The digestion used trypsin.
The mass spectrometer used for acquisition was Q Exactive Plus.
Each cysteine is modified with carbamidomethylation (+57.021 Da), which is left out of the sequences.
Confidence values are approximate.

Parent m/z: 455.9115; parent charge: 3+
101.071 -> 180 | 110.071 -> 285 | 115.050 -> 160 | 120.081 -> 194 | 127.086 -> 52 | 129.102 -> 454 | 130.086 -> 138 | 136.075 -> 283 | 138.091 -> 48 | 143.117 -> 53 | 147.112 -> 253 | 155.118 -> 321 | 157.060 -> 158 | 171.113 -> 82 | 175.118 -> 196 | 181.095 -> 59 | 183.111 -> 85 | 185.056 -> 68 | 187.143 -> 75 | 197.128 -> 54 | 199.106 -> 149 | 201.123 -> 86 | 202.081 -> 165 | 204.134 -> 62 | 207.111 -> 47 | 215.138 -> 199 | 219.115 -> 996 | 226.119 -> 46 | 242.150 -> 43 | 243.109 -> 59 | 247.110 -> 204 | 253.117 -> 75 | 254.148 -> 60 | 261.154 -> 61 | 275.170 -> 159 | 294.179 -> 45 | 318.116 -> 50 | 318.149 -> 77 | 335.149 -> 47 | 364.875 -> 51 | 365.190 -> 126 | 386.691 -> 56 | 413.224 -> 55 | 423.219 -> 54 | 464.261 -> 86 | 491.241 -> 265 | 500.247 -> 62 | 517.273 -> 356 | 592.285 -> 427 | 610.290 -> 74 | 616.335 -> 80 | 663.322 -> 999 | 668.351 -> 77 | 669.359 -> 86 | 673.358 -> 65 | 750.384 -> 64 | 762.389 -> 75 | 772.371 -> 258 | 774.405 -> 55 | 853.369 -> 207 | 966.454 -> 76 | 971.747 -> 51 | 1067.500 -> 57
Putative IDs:
#1 VAHGVQTGVNQAGK [firm]
Molecular formula: C57H96N20O19
Theoretical neutral mass: 1364.7161 Da
Explained intensity: 27%
Peak assignments:
147.11  y1
204.13  y2
275.17  y3
138.09  y3^2+
517.27  y5
616.34  y6
673.36  y7
774.41  y8
171.11  b2
365.19  b4
464.26  b5
750.38  b8
129.10  y1-H2O
130.09  y1-NH3
500.25  y5-NH3
143.12  a2
101.07  Q immonium
110.07  H immonium